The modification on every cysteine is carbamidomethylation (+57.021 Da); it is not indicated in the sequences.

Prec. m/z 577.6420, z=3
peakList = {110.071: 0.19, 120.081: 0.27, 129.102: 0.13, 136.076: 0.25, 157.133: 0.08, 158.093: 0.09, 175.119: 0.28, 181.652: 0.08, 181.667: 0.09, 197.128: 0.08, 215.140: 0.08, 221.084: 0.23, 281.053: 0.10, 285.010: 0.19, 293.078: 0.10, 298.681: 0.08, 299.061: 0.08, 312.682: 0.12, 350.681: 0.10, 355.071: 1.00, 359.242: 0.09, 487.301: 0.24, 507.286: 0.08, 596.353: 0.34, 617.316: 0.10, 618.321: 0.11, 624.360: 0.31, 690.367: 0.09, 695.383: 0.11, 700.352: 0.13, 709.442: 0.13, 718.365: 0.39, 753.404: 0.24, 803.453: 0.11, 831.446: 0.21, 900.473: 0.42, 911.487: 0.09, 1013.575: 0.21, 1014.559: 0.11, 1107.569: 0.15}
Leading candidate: RQFGQTLFEHQALR
Reliability: high, 99%
Not ruled out: nothing close
Chemical formula: C77H119N25O21
Explained intensity: 52%
Backbone bonds with an ion: 8 of 13
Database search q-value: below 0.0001
Protein match: Acyl-[acyl-carrier-protein] dehydrogenase MbtN (mbtN, P9WQF9)
Organism: Mycobacterium tuberculosis
Precursor neutral mass: 1729.904 Da
Order not fixed by the main ion series: R1-Q5, A12-L13
Ion assignments: {"y7": 900.473, "b6": 718.365, "y5": 624.360, "y1": 175.119, "imm F": 120.081, "y4": 487.301, "y6": 753.404, "b7": 831.446, "imm H": 110.071, "b9": 1107.569, "b6-H2O": 700.352, "y5(2+)": 312.682, "a7": 803.453, "b6-H2O(2+)": 350.681, "b5": 617.316, "a6": 690.367, "y3": 359.242, "y1-NH3": 158.093, "int TL": 215.140, "int TL-H2O": 197.128, "y8(2+)": 507.286}

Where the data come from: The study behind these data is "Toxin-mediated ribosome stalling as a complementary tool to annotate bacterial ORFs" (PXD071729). Taxon: Mycobacterium tuberculosis H37Rv. The digesting enzyme was trypsin. Analysis was carried out on Orbitrap Eclipse.